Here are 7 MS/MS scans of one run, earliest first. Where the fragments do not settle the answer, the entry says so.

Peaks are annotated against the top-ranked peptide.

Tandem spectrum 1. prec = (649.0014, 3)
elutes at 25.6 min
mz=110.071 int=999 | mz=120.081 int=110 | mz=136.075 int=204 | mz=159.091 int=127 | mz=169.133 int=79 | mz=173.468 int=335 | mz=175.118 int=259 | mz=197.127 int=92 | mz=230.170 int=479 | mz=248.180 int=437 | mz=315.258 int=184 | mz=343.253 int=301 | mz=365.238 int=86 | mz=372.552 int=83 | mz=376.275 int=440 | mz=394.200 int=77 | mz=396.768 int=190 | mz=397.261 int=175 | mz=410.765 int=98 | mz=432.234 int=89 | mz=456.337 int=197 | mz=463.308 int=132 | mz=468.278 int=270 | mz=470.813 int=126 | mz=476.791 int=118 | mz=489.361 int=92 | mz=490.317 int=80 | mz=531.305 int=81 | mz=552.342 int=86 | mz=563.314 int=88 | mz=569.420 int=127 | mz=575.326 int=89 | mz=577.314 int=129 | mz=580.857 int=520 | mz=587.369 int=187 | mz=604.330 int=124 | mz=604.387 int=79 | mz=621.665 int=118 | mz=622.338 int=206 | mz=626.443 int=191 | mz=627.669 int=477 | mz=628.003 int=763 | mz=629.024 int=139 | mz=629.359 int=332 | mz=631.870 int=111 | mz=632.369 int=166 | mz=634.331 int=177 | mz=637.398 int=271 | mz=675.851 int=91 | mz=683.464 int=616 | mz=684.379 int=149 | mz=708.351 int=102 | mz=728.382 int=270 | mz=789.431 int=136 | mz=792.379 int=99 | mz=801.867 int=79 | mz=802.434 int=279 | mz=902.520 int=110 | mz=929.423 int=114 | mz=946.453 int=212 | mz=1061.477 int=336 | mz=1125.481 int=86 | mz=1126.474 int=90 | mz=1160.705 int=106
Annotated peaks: 175.12 = y1 +R, 432.23 = y3 +AW, 531.31 = y4 +V, 792.38 = y7 +GGM[Oxidation], 1125.48 = y9 +DW[Dioxidation], 343.25 = b1 +[TMT6plex]-I, 456.34 = b2 +I, 569.42 = b3 +L, 626.44 = b4 +G, 683.46 = b5 +G, 410.77 = b6++ +H, 468.28 = b7++ +D, 577.31 = b8++ +W[Dioxidation], 634.33 = b10++ +GG, 728.38 = y7-CH4SO, 946.45 = y8-CH4SO, 1061.48 = y9-CH4SO, 315.26 = a1, 627.67 = p-CH4SO+++, 110.07 = immonium H, 159.09 = immonium W, 230.17 = tag ion, 628.00 = p-CH4SO+++ 13C
Possible peptides:
* [TMT6plex]-IILGGHDW[Dioxidation]GGM[Oxidation]VAWR, highly likely
Error: -2.8 ppm; From protein: AB hydrolase-1 domain-containing protein (CTHT_0024670, G0S5L4)

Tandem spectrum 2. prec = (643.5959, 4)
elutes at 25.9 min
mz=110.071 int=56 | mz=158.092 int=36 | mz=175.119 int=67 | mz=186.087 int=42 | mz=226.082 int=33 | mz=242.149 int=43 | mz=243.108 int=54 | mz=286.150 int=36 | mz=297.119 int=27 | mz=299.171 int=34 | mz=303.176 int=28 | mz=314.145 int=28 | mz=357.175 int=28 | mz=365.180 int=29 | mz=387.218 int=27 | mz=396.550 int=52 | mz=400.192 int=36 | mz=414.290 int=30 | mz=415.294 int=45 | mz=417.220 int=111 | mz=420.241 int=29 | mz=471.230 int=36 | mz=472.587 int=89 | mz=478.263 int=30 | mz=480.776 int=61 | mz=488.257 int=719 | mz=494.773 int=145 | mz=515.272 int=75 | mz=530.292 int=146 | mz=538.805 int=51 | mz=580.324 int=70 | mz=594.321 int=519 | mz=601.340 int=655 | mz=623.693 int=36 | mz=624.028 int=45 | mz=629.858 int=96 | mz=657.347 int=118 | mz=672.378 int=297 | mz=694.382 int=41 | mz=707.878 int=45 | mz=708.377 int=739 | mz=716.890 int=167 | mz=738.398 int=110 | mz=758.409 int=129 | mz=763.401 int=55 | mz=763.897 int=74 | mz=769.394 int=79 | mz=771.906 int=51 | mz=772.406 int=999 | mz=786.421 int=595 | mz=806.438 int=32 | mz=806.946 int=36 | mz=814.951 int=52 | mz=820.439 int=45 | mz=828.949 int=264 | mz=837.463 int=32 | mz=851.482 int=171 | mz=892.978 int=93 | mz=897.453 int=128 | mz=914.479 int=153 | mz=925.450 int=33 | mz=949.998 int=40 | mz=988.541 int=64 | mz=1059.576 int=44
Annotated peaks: 175.12 = y1 +R, 303.18 = y2 +Q, 417.22 = y3 +N, 488.26 = y4 +A, 672.38 = y6 +AI, 786.42 = y7 +N, 914.48 = y8 +Q, 601.34 = b3 +[TMT6plex]-EIE, 738.40 = b4 +H, 851.48 = b5 +L, 988.54 = b6 +H, 494.77 = b6++, 1059.58 = b7 +A, 530.29 = b7++, 594.32 = b8++ +Q, 396.55 = b8+++, 708.38 = b10++ +VE, 472.59 = b10+++, 772.41 = b11++ +Q, 515.27 = b11+++, 828.95 = b12++ +L, 892.98 = b13++ +Q, 950.00 = b14++ +N, 657.35 = b15+++ +A, 158.09 = y1-NH3, 286.15 = y2-NH3, 400.19 = y3-NH3, 471.23 = y4-NH3, 769.39 = y7-NH3, 897.45 = y8-NH3, 763.40 = b11-H2O++, 763.90 = b11-NH3++, 820.44 = b12-NH3++, 186.09 = int NA, 242.15 = int QL, 243.11 = int QN, 299.17 = int AQV, 314.15 = int QNA, 357.18 = int QVE, 110.07 = immonium H
Possible peptides:
* [TMT6plex]-EIEHLHAQVEQLQNAIANQR as its M+1 isotope, almost certain
From protein: Protein-lysine N-methyltransferase EFM4 (EFM4, G0S6J0)

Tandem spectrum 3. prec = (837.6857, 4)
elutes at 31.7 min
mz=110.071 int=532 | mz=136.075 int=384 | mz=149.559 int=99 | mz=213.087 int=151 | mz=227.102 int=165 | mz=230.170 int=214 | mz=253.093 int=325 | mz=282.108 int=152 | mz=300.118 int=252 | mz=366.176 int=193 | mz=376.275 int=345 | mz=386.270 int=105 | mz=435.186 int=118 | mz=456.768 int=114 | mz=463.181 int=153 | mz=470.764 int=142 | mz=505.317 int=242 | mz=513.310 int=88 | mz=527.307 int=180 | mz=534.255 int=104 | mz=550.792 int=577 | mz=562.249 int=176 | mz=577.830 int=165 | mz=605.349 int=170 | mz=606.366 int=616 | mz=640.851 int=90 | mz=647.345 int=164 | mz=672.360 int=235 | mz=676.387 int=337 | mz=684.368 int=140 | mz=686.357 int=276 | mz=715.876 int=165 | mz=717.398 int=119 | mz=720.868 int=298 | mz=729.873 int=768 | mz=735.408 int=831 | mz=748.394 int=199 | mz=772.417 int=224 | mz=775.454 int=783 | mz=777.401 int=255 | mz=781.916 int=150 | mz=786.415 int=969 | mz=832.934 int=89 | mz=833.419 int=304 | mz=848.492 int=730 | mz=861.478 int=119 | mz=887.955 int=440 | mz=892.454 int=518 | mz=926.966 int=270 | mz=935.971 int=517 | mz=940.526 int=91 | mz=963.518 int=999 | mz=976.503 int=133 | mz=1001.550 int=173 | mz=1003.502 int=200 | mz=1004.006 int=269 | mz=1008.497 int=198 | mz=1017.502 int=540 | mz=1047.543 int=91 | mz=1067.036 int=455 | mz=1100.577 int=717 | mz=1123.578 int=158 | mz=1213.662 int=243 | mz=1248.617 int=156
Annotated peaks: 376.28 = y1 +K[TMT6plex], 505.32 = y2 +E, 606.37 = y3 +T, 735.41 = y4 +E, 848.49 = y5 +I, 963.52 = y6 +D, 1100.58 = y7 +H, 550.79 = y7++, 1213.66 = y8 +I, 781.92 = y11++ +SYV, 887.96 = y13++ +PD, 386.27 = b1 +[TMT6plex]-R, 940.53 = b5, 470.76 = b5++, 527.31 = b6++ +L, 577.83 = b7++ +T, 686.36 = b9++ +GC[Carbamidomethyl], 729.87 = b10++ +S, 786.42 = b11++ +L, 892.45 = b13++ +PD, 935.97 = b14++ +S, 1017.50 = b15++ +Y, 1067.04 = b16++ +V, 1123.58 = b17++ +I, 833.42 = b19+++ +HD, 717.40 = y4-H2O, 720.87 = b10-H2O++, 926.97 = b14-H2O++, 1008.50 = b15-H2O++, 832.93 = p-NH3++++, 213.09 = int PD, 253.09 = int HD, 282.11 = int PDS-H2O, 300.12 = int PDS, 366.18 = int IHD, 463.18 = int PDSY, 562.25 = int PDSYV, 110.07 = immonium H, 136.08 = immonium Y, 230.17 = tag ion
Possible peptides:
* [TMT6plex]-RPFFYLTGC[Carbamidomethyl]SLPDSYVIHDIETEK[TMT6plex] as its M+2 isotope, almost certain
From protein: Xaa-Pro aminopeptidase (CTHT_0021370, G0S3I4)

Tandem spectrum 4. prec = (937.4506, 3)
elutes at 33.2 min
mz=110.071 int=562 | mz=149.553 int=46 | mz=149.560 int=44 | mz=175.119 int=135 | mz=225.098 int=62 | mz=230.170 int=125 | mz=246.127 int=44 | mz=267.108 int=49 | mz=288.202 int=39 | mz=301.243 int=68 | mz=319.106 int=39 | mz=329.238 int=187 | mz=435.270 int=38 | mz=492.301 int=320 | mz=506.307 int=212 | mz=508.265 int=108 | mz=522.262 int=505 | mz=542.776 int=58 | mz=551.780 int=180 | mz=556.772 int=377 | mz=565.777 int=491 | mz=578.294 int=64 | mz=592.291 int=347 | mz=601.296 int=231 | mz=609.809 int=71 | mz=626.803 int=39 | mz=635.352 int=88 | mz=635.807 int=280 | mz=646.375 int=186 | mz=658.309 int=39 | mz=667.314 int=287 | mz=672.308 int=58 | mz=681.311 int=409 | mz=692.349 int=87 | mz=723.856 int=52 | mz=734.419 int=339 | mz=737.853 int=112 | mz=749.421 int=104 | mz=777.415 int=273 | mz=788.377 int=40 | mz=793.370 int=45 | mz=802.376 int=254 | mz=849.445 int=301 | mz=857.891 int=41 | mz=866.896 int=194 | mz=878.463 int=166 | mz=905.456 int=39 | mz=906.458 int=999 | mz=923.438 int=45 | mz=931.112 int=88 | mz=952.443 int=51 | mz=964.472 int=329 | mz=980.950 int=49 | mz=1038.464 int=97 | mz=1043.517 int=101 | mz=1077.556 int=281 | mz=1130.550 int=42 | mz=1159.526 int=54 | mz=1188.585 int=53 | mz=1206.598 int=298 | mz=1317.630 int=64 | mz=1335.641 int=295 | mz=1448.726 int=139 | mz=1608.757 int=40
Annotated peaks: 175.12 = y1 +R, 288.20 = y2 +L, 435.27 = y3 +F, 506.31 = y4 +A, 635.35 = y5 +E, 734.42 = y6 +V, 849.45 = y7 +D, 964.47 = y8 +D, 1077.56 = y9 +L, 1206.60 = y10 +E, 1335.64 = y11 +E, 1448.73 = y12 +L, 1608.76 = y13 +C[Carbamidomethyl], 952.44 = y16++ +HSA, 1159.53 = y20++, 329.24 = b1 +[TMT6plex]-V, 492.30 = b2 +Y, 646.38 = b4 +PG, 777.42 = b5 +M, 906.46 = b6 +E, 1043.52 = b7 +H, 522.26 = b7++, 1130.55 = b8 +S, 565.78 = b8++, 601.30 = b9++ +A, 681.31 = b10++ +C[Carbamidomethyl], 737.85 = b11++ +L, 802.38 = b12++ +E, 866.90 = b13++ +E, 923.44 = b14++ +L, 980.95 = b15++ +D, 1038.46 = b16++ +D, 1188.59 = y10-H2O, 1317.63 = y11-H2O, 556.77 = b8-H2O++, 592.29 = b9-H2O++, 672.31 = b10-H2O++, 793.37 = b12-H2O++, 857.89 = b13-H2O++, 301.24 = a1, 749.42 = a5, 878.46 = a6, 931.11 = p-H2O+++, 225.10 = int HS, 267.11 = int EH, 319.11 = int SAC[Carbamidomethyl], 110.07 = immonium H, 230.17 = tag ion
Possible peptides:
* [TMT6plex]-VYPGMEHSAC[Carbamidomethyl]LEELDDVEAFLR as its M+1 isotope, almost certain
From protein: Acyl-protein thioesterase 1 (CTHT_0012390, G0S154)

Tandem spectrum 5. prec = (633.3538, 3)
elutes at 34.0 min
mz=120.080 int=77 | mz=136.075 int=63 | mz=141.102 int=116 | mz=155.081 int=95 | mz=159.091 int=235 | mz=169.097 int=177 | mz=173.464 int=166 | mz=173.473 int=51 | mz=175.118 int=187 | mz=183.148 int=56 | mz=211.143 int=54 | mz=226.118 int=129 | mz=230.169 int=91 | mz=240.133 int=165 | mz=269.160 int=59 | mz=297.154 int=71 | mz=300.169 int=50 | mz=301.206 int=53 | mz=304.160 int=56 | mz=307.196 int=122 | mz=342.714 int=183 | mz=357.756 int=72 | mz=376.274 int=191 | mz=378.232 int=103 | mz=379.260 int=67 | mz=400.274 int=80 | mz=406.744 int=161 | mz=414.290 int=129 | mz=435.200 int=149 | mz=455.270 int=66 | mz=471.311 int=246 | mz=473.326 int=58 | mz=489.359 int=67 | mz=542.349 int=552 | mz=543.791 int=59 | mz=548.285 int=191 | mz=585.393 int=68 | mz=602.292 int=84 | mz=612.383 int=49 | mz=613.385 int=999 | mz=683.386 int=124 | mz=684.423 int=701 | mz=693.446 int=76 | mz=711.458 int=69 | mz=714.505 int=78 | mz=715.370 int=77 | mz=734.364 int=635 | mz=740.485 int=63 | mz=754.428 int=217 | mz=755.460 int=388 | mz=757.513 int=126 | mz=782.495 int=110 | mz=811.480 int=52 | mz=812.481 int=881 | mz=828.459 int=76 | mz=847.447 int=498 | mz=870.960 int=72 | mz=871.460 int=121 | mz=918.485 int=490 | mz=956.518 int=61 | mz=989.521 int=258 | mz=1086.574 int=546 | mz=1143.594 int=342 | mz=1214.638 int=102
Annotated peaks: 175.12 = y1 +R, 304.16 = y2 +E, 435.20 = y3 +M, 548.29 = y4 +L, 734.36 = y5 +W, 847.45 = y6 +L, 918.49 = y7 +A, 989.52 = y8 +A, 1086.57 = y9 +P, 543.79 = y9++, 1143.59 = y10 +G, 1214.64 = y11 +A, 400.27 = b2 +[TMT6plex]-GL, 471.31 = b3 +A, 542.35 = b4 +A, 613.39 = b5 +A, 684.42 = b6 +A, 755.46 = b7 +A, 812.48 = b8 +G, 585.39 = a5, 141.10 = int PA-CO, 155.08 = int GP, 169.10 = int PA, 226.12 = int AGP, 240.13 = int PAA, 297.15 = int AAGP, 300.17 = int LW, 159.09 = immonium W, 230.17 = tag ion
Possible peptides:
* [TMT6plex]-GLAAAAAGPAALWLMER, almost certain
Error: -2.7 ppm; From protein: NADH-ubiquinone oxidoreductase-like protein (CTHT_0011100, G0S0S8)

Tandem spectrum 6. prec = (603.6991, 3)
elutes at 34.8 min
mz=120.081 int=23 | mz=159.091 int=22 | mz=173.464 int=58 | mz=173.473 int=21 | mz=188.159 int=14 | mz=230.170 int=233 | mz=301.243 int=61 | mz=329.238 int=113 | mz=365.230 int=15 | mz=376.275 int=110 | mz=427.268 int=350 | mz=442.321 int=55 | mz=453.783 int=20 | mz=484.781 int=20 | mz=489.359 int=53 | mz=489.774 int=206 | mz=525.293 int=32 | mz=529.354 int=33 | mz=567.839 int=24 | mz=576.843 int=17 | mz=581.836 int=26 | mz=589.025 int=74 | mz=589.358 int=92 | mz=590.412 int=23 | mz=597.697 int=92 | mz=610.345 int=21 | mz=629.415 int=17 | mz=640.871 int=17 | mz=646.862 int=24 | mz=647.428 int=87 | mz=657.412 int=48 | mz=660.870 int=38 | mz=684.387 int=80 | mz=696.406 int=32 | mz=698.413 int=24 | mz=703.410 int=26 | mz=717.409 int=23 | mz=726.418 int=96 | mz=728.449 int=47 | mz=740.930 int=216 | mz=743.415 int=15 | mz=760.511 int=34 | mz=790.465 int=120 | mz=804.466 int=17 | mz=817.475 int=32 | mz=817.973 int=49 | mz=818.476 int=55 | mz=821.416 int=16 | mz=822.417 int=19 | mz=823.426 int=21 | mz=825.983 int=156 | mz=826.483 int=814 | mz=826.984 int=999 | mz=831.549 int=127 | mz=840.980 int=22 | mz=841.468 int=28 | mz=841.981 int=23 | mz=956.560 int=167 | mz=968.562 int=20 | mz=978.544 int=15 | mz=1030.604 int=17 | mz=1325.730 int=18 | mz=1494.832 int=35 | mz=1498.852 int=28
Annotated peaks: 376.28 = y1 +K[TMT6plex], 489.36 = y2 +L, 590.41 = y3 +T, 647.43 = y4 +G, 760.51 = y5 +L, 831.55 = y6 +A, 968.56 = y7 +D[Cation:Na], 484.78 = y7++, 576.84 = y9++ +AL, 640.87 = y10++ +Q, 684.39 = y11++ +S, 740.93 = y12++ +L, 329.24 = b1 +[TMT6plex]-V, 442.32 = b2 +L, 529.35 = b3 +S, 657.41 = b4 +Q, 728.45 = b5 +A, 978.54 = b7 +LD[Cation:Na], 629.42 = y4-H2O, 567.84 = y9-H2O++, 301.24 = a1, 597.70 = p-H2O+++, 230.17 = tag ion
Possible peptides:
* [TMT6plex]-VLSQALDALGTLK[TMT6plex] and a sodium ion in place of a proton (+21.982 Da), position not fixed by the fragments, highly likely
From protein: Aminopeptidase (CTHT_0020550, G0S3C8)

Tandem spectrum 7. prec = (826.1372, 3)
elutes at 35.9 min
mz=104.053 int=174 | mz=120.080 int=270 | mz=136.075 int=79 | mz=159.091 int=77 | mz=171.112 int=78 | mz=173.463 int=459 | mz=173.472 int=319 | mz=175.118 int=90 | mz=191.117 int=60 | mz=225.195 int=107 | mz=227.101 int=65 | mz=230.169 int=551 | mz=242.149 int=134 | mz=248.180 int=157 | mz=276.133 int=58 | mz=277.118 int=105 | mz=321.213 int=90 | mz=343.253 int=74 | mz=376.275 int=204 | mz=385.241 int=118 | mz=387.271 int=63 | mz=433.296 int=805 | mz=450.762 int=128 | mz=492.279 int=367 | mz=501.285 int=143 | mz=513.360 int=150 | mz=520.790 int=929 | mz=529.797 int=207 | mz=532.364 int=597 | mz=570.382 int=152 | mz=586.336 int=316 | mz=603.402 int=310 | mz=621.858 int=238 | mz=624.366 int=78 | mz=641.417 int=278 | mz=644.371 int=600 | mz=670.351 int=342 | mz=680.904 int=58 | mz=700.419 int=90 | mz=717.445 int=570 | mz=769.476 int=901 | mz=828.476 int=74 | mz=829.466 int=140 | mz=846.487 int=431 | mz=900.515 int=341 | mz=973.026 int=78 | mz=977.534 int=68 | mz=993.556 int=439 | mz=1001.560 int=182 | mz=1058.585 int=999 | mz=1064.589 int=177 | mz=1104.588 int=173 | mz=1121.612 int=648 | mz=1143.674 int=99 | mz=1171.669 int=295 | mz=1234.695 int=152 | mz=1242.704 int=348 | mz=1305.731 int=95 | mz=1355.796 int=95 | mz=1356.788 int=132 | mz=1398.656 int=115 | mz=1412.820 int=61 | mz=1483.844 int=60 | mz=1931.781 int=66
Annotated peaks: no assignments
Possible peptides: not identified

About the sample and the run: Organism: Thermochaetoides thermophila. Sample details: strain: CGMCC 3.17990; material: mycelium; medium: CCM medium; time: 3 days growth; temperature: 30, 50 and 55 °C mixed in one TMT set; fraction: 8. The digesting enzyme was trypsin. The spectra come from Q Exactive Plus, and fragmentation was by HCD.